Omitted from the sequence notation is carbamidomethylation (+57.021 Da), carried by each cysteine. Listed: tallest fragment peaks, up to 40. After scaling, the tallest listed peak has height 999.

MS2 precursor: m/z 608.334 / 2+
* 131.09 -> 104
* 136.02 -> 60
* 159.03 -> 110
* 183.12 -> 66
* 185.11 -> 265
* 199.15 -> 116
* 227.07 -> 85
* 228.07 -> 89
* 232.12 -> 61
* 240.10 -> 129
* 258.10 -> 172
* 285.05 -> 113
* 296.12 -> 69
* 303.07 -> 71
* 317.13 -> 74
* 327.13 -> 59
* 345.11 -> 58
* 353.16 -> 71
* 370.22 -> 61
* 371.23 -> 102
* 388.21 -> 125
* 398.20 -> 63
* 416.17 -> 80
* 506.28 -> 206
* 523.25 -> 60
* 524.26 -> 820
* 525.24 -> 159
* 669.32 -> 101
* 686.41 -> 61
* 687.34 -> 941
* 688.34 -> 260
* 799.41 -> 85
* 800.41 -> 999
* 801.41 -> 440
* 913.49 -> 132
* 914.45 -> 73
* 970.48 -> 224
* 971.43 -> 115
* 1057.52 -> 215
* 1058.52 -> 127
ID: ASSGLLYPLER[+10.0083] (prob. 99%)
Modified residues: a heavy SILAC label on R11
Share of listed intensity explained: 83%
Cleavages seen: 7 of 10
Protein match: FACT complex subunit SSRP1 (SSRP1, Q08945)
Position in protein: 347-357
Species: Homo sapiens
Order not shown by the fragments: A1-S2, P8-E10
Peaks accounted for: {"a_2": 131.09, "Imm-Y": 136.02, "b_2": 159.03, "y_1": 185.11, "b_3-H2O": 228.07, "b_4-H2O": 285.05, "y_2-H2O": 296.12, "b_4": 303.07, "a_5": 388.21, "b_5-H2O": 398.20, "b_5": 416.17, "y_4-H2O": 506.28, "y_4": 524.26, "y_4 isotope": 525.24, "y_5-H2O": 669.32, "y_5": 687.34, "y_5 isotope": 688.34, "y_6": 800.41, "y_6 isotope": 801.41, "y_7": 913.49, "y_7 isotope": 914.45, "y_8": 970.48, "y_8 isotope": 971.43, "y_9": 1057.52, "y_9 isotope": 1058.52}

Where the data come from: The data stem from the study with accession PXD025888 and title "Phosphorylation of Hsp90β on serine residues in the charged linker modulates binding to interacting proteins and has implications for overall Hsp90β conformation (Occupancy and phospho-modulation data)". The sample derives from Homo sapiens. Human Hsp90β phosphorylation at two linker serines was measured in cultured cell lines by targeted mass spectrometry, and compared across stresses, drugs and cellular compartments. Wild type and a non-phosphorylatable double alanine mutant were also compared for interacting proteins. Which instrument? Orbitrap Fusion. Fragment tolerance: 0.5 m/z.